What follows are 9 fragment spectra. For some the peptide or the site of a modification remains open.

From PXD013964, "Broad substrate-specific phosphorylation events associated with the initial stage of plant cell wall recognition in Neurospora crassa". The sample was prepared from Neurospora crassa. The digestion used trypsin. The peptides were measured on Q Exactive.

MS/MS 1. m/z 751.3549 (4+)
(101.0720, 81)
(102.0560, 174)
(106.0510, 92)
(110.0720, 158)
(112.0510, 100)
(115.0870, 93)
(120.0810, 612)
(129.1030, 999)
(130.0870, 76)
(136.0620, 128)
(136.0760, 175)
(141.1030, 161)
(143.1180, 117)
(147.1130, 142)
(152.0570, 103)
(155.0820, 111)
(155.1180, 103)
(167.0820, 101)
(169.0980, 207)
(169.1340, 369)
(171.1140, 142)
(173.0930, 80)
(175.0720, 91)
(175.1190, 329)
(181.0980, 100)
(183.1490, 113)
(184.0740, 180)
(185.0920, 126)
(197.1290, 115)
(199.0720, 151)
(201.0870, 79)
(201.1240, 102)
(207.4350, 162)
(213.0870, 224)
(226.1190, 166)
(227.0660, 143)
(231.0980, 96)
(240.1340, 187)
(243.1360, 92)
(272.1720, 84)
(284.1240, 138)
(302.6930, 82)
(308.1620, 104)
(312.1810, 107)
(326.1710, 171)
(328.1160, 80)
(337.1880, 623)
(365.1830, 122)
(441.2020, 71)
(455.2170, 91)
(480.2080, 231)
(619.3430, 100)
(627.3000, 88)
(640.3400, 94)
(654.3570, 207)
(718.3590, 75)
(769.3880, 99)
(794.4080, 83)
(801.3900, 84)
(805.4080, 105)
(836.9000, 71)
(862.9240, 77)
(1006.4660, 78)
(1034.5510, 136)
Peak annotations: y1 = 147.1130; y5 = 654.3570; y9 = 1034.5510; b2 = 231.0980; y1-H2O = 129.1030; y1-NH3 = 130.0870; b2-H2O = 213.0870; b3-H2O = 326.1710; b4-H2O = 455.2170; b6-H3PO4 = 627.3000; a1 = 102.0560; imm. Q = 101.0720; imm. Y = 136.0760
Ranking:
- ETIEAT[Phospho]PVEDSSSQVGEKPSPVYSEKK as its M+1 isotope (outside chance, 35%)
- ETIEATPVEDS[Phospho]SSQVGEKPSPVYSEKK as its M+1 isotope (outside chance, 10%)
- ETIEATPVEDSSS[Phospho]QVGEKPSPVYSEKK as its M+1 isotope (outside chance, 10%)
- ETIEATPVEDSS[Phospho]SQVGEKPSPVYSEKK as its M+1 isotope (outside chance, 10%)

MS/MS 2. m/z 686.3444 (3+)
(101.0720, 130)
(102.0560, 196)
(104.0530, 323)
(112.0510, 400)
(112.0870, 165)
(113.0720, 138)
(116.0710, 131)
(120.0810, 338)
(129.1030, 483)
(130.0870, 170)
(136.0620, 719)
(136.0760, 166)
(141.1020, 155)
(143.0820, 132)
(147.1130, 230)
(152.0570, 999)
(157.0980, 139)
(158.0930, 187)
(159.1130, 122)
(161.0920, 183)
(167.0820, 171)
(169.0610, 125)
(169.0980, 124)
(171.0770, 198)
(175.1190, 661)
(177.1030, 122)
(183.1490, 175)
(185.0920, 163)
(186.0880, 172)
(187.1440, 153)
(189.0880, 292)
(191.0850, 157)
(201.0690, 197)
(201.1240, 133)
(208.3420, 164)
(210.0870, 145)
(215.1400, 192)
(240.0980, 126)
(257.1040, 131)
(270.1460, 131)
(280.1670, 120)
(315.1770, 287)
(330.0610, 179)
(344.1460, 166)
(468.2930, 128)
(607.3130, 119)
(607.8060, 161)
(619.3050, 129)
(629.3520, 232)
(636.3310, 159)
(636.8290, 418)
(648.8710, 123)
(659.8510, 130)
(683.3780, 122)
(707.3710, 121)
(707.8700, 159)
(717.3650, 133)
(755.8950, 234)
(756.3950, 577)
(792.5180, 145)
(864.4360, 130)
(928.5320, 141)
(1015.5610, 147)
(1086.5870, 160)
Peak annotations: y1 = 147.1130; y9 = 928.5320; y10 = 1015.5610; y11 = 1086.5870; y13 2+ = 648.8710; b2 = 189.0880; y1-H2O = 129.1030; y1-NH3 = 130.0870; y2-NH3 2+ = 116.0710; y14-H3PO4 2+ = 683.3780; b2-H2O = 171.0770; b3-H2O = 270.1460; a2 = 161.0920; imm. R-NH3 = 112.0870; imm. F = 120.0810
Ranking:
- TSVGFTS[Phospho]PIASPARPTTGTK as its M+1 isotope (probable, 85%)
Elemental formula: C86H143N24O32P | Explained intensity: 22%

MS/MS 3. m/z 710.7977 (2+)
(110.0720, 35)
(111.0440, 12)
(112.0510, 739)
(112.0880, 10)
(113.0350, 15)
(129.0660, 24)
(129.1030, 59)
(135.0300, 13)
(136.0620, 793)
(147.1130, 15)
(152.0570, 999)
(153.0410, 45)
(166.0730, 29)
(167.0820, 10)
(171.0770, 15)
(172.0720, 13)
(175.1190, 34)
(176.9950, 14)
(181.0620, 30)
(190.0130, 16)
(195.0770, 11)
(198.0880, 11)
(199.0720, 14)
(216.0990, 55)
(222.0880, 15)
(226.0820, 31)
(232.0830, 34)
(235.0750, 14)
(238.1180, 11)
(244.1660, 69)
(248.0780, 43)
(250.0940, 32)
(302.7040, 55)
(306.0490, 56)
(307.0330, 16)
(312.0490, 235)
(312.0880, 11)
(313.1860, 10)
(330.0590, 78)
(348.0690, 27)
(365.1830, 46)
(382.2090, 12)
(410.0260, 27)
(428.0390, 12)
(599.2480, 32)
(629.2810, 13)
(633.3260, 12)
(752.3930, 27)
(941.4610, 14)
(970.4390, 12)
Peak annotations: y1 = 147.1130; y2 = 244.1660; y5 = 599.2480; y9 = 970.4390; b2 = 216.0990; y1-H2O = 129.1030; y3-H3PO4 = 313.1860; b2-H2O = 198.0880; b2-NH3 = 199.0720
Ranking:
- TNM[Oxidation]STNGVTSS[Phospho]PK as its M+1 isotope (uncertain, 55%)
- TNM[Oxidation]STNGVTS[Phospho]SPK as its M+1 isotope (outside chance, 5%)

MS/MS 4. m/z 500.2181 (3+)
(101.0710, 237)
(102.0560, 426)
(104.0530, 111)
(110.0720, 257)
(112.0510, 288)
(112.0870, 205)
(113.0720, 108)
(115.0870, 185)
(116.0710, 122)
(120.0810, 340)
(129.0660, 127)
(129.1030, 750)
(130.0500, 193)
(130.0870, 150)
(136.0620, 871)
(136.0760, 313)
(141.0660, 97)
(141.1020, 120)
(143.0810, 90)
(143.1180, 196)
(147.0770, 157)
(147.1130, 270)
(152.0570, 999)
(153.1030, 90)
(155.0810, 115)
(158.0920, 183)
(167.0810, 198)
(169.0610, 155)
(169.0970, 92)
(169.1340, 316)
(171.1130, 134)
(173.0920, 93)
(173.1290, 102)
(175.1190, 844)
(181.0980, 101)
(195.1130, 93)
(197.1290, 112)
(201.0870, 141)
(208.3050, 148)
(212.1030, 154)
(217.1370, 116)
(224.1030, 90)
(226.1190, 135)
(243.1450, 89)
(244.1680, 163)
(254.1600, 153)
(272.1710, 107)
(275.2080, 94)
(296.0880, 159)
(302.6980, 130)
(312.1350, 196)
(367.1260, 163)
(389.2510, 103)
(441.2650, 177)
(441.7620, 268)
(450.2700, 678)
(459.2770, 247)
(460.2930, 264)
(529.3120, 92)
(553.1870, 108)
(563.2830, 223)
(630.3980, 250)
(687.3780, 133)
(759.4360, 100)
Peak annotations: y1 = 147.1130; y2 = 275.2080; y3 = 389.2510; y4 = 460.2930; y6 = 630.3980; y7 = 759.4360; y1-H2O = 129.1030; y1-NH3 = 130.0870; b2-H2O = 169.0610; a1 = 102.0560
Ranking:
- EGAES[Phospho]DAEGLANKK (probable, 90%)
Elemental formula: C57H96N17O28P | Explained intensity: 18%

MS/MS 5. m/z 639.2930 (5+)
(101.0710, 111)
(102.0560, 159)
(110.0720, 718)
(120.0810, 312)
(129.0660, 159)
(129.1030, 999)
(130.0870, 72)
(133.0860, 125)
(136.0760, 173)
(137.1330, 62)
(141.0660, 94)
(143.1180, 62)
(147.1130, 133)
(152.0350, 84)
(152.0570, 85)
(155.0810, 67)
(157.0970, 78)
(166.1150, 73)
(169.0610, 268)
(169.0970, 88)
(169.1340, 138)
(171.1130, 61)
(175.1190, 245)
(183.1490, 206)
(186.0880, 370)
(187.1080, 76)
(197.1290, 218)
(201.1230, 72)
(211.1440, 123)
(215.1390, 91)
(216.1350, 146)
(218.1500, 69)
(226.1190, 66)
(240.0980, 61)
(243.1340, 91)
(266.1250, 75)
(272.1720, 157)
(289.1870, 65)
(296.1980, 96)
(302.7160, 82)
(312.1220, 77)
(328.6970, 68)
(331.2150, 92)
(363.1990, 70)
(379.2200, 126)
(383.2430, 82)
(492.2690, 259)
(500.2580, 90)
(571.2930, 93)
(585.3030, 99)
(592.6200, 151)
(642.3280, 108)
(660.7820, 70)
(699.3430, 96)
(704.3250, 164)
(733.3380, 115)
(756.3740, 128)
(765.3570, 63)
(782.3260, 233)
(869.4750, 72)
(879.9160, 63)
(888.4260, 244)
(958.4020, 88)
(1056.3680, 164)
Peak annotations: y1 = 175.1190; y3 = 363.1990; y4 = 500.2580; y5 = 571.2930; y6 = 642.3280; y7 = 756.3740; y8 = 869.4750; y11 2+ = 660.7820; b2 = 186.0880; b2-NH3 = 169.0610; imm. Q = 101.0710; imm. E = 102.0560; imm. H = 110.0720
Ranking:
- GQLEEQHQ[Deamidated]PIALHSQSSM[Oxidation]HS[Phospho]LNAAHTSR as its M+1 isotope (outside chance, 20%)
- GQLEEQ[Deamidated]HQPIALHSQSSM[Oxidation]HS[Phospho]LNAAHTSR as its M+1 isotope (outside chance, 15%)
- GQLEEQHQPIALHSQSSM[Oxidation]HS[Phospho]LNAAHTSR as its M+2 isotope (outside chance, 15%)
- GQLEEQHQPIALHSQ[Deamidated]SSM[Oxidation]HS[Phospho]LNAAHTSR as its M+1 isotope (outside chance, 15%)

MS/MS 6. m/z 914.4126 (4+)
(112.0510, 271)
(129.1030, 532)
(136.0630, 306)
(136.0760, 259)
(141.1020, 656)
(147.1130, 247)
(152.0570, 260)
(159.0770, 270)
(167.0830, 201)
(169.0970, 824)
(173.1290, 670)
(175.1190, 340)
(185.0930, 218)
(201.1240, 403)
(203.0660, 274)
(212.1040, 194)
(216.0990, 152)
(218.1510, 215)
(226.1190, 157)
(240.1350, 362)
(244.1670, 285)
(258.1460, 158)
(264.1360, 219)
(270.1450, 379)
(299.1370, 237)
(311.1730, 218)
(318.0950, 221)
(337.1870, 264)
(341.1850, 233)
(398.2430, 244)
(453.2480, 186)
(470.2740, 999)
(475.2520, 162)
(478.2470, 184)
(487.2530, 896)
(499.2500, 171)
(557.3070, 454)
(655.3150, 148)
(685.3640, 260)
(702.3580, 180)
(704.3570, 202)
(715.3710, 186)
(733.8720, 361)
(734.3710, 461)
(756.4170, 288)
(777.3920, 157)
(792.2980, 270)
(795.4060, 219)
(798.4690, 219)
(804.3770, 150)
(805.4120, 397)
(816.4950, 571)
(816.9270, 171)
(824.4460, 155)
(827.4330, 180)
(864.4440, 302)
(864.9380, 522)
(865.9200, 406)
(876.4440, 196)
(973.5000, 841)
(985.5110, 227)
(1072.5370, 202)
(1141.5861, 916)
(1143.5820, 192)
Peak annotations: y1 = 147.1130; y2 = 218.1510; y5 = 475.2520; y7 = 704.3570; y8 = 805.4120; y9 = 876.4440; y10 = 973.5000; y10 2+ = 487.2530; y12 = 1141.5861; b2 = 203.0660; b3 = 318.0950; b8 = 792.2980; y1-H2O = 129.1030; y2-NH3 = 201.1240; y10-H2O 2+ = 478.2470; internal APA = 240.1350; internal PAT = 270.1450; internal APAA = 311.1730; internal PAPA = 337.1870; internal APAT = 341.1850; internal PAAAAA = 453.2480; internal PATTQ = 499.2500
Ranking:
- SDDSTTNAPAAAAAS[Phospho]PT[Phospho]PAAEKEVVPAPATTQAGEAK as its M+1 isotope (favoured, 80%)

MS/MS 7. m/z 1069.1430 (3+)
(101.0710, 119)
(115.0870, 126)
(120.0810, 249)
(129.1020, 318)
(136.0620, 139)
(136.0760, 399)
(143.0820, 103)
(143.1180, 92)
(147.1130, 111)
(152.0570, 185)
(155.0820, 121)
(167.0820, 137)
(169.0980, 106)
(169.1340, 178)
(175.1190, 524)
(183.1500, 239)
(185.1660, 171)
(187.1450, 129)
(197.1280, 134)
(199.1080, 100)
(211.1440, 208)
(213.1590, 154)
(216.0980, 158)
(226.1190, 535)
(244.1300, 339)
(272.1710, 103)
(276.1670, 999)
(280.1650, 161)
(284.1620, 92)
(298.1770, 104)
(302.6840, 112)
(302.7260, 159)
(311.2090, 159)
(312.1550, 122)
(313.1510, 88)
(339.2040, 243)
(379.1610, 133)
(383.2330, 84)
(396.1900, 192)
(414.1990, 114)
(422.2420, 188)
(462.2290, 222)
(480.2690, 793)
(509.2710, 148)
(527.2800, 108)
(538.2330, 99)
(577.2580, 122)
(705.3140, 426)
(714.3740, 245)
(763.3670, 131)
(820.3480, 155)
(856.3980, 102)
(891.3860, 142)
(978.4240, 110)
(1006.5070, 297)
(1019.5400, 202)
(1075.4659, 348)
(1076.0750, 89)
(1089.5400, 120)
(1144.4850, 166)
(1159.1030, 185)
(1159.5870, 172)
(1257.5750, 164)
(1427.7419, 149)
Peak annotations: y1 = 175.1190; y2 = 276.1670; y4 = 462.2290; y5 = 577.2580; y7 = 705.3140; y8 = 820.3480; y9 = 891.3860; y10 = 978.4240; y11 = 1075.4659; y11 2+ = 538.2330; b2 = 143.0820; b3 = 244.1300; y12-H3PO4 = 1144.4850; y13-H3PO4 = 1257.5750; b3-H2O = 226.1190; b4-H2O = 339.2040; b6-H2O = 527.2800; a2 = 115.0870; internal PL-CO = 183.1500; internal TP = 199.1080; internal PL = 211.1440; internal SQ = 216.0980; internal PLS-H2O = 280.1650; internal PLS = 298.1770; imm. Q = 101.0710; imm. Y = 136.0760
Ranking:
- AATISTPLSASNGLDYASQLS[Phospho]PSADGADADTR as its M+2 isotope (probable, 85%)
Elemental formula: C129H208N37O56P | Explained intensity: 50%

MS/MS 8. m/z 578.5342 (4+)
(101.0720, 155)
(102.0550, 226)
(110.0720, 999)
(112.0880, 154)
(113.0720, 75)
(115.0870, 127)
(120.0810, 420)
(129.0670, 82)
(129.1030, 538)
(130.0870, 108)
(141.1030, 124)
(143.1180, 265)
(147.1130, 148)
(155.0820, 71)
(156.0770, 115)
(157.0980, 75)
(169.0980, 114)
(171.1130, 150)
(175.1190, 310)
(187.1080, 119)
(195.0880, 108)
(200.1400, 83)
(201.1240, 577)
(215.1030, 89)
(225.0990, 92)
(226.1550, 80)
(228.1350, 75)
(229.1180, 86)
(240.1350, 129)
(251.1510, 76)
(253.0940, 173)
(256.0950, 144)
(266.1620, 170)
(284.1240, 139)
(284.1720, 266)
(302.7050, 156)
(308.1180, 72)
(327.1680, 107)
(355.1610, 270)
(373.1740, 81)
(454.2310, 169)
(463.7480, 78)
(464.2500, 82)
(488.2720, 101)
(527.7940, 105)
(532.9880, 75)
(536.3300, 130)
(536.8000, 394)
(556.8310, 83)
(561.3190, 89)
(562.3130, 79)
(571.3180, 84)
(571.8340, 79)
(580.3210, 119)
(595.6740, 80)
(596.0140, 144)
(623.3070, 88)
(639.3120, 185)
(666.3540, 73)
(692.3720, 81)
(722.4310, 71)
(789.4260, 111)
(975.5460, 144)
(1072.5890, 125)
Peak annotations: y1 = 147.1130; y2 = 284.1720; y8 = 975.5460; y8 2+ = 488.2720; y9 = 1072.5890; y9 2+ = 536.8000; y10 2+ = 580.3210; y12 2+ = 666.3540; b2 = 215.1030; y1-H2O = 129.1030; y1-NH3 = 130.0870; y2-H2O = 266.1620; y9-H2O 2+ = 527.7940; b3-H3PO4 = 284.1240; b4-H3PO4 = 355.1610; b5-H3PO4 = 454.2310; b7-H3PO4 = 639.3120; a2 = 187.1080; internal PKESHI = 692.3720; imm. Q = 101.0720; imm. E = 102.0550; imm. H = 110.0720
Ranking:
- VDS[Phospho]AVQGLEATSPPKESHIHK as its M+1 isotope (probable, 95%)
Elemental formula: C96H157N28O36P | Explained intensity: 47%

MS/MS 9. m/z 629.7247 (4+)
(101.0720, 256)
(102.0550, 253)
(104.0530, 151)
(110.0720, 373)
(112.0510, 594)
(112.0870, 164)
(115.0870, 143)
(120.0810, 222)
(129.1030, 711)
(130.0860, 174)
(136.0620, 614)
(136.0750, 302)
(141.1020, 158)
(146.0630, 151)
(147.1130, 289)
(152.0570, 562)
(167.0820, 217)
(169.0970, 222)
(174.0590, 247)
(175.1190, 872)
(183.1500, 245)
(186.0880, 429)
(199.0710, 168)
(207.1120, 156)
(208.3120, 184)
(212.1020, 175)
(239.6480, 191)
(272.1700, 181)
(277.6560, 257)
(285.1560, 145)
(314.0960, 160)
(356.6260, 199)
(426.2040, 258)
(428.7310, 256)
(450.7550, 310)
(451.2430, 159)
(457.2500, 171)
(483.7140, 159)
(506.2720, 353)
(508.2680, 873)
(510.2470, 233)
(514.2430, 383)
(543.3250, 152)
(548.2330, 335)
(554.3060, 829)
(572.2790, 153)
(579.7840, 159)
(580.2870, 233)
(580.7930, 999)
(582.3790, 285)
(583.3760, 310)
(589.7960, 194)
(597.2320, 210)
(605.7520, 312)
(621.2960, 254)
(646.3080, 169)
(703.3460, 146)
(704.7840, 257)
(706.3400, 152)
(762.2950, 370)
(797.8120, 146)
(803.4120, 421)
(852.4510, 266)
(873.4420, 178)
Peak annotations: y1 = 175.1190; y3 2+ = 239.6480; y6 2+ = 426.2040; y7 2+ = 483.7140; y8 2+ = 548.2330; y9 2+ = 605.7520; y11-H3PO4 2+ = 704.7840; y12-H3PO4 2+ = 762.2950; y13-H3PO4 2+ = 797.8120; imm. Q = 101.0720; imm. E = 102.0550; imm. H = 110.0720; imm. R-NH3 = 112.0870; imm. F = 120.0810
Ranking:
- AFHS[Phospho]DGQADS[Phospho]EDEDEEDRFR as its M+1 isotope (secure, 99%)
Elemental formula: C95H137N29O48P2 | Explained intensity: 22%